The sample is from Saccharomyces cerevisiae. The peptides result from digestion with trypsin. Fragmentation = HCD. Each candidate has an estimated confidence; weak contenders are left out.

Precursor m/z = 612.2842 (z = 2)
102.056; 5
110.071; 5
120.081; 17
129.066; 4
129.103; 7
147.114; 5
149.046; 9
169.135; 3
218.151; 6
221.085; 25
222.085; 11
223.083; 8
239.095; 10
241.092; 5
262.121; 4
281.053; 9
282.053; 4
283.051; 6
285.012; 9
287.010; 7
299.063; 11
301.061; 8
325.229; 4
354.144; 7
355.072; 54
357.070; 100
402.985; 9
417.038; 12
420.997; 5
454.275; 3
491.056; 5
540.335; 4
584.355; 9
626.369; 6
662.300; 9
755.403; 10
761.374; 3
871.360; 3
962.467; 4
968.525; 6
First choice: FNNSVAEDEAK [0.90]
Mods: none
Elemental formula: C51H78N14O21
Matched intensity: 13%
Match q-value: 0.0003
Protein: Cytochrome c oxidase assembly factor 1 (COA1, P40452)
Protein positions: 37-47
Precursor neutral mass: 1222.554 Da
Stretches of unproven order: F1-N2, N3-S4, A6-E9
Peak assignments:
102.056; 5 [E immonium]
110.071; 5 [unassigned]
120.081; 17 [F immonium]
129.066; 4 [unassigned]
129.103; 7 [y1-18]
147.114; 5 [y1]
149.046; 9 [unassigned]
169.135; 3 [unassigned]
218.151; 6 [y2]
221.085; 25 [unassigned]
222.085; 11 [unassigned]
223.083; 8 [unassigned]
239.095; 10 [unassigned]
241.092; 5 [unassigned]
262.121; 4 [b2]
281.053; 9 [unassigned]
282.053; 4 [unassigned]
283.051; 6 [unassigned]
285.012; 9 [unassigned]
287.010; 7 [unassigned]
299.063; 11 [unassigned]
301.061; 8 [unassigned]
325.229; 4 [unassigned]
354.144; 7 [unassigned]
355.072; 54 [unassigned]
357.070; 100 [unassigned]
402.985; 9 [unassigned]
417.038; 12 [unassigned]
420.997; 5 [unassigned]
454.275; 3 [unassigned]
491.056; 5 [unassigned]
540.335; 4 [unassigned]
584.355; 9 [unassigned]
626.369; 6 [unassigned]
662.300; 9 [y6]
755.403; 10 [unassigned]
761.374; 3 [y7]
871.360; 3 [unassigned]
962.467; 4 [unassigned]
968.525; 6 [unassigned]